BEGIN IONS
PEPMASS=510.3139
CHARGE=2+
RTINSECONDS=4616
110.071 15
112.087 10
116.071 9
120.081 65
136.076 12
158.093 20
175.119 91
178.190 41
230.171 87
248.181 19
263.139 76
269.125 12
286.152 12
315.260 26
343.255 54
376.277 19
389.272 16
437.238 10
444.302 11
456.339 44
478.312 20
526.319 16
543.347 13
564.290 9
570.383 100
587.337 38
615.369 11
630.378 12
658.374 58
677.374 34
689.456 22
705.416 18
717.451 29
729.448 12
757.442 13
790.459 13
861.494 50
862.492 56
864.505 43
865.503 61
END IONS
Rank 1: [TMT6plex]-ILNGAFR (fair, 80%)
Measured neutral mass: 1018.613 Da
Peak identities: 175.119 y1+, 564.290 y5+, 677.374 y6+, 343.255 b1+, 456.339 b2+, 570.383 b3+, 158.093 y1-NH3+, 315.260 a1+, 112.087 imm(R-NH3), 120.081 imm(F), 230.171 whole tag

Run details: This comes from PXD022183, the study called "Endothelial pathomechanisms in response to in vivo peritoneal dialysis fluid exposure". organism=Homo sapiens. Proteins were subjected to digestion with trypsin. The mass spectrometer used was Q Exactive, with HCD as the fragmentation method.